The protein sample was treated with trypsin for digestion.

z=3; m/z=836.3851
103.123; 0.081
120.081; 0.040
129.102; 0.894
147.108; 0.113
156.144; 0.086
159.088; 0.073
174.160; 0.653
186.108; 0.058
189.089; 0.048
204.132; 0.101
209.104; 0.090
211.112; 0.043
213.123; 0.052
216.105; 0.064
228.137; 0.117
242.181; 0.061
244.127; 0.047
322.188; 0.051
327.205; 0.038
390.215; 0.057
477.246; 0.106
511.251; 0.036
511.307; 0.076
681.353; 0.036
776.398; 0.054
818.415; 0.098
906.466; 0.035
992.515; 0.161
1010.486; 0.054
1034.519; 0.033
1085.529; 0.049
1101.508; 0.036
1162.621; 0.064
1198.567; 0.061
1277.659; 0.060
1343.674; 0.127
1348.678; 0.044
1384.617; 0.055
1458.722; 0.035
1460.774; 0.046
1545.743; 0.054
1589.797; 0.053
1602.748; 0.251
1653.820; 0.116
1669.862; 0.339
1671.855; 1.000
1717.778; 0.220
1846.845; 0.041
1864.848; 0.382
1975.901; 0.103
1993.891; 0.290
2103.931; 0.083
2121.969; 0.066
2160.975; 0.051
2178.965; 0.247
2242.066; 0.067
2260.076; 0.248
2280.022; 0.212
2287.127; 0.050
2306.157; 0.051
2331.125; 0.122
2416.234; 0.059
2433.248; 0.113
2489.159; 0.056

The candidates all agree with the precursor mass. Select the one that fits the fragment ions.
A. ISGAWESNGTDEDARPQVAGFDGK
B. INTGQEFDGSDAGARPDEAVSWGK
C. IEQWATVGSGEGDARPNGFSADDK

Option B: INTGQEFDGSDAGARPDEAVSWGK. b and y ions matched in the spectrum: 2 for A, 15 for B and 1 for C.

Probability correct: 99%
Peak labels:
  129.102 y1-18
  1864.848 y18
  1993.891 y19
  1602.748 y16
  2178.965 y21
  1717.778 y17
  2280.022 y22
  1343.674 y13
  228.137 b2
  477.246 y4
  1975.901 y19-18
  204.132 y2
  2103.931 y20-18
  2121.969 y20
  1198.567 y11-17
  390.215 y3
  776.398 y7
  1545.743 y15
  2160.975 y21-18
  211.112 b2-17
  1846.845 y18-18
  120.081 immonium F
  1458.722 y14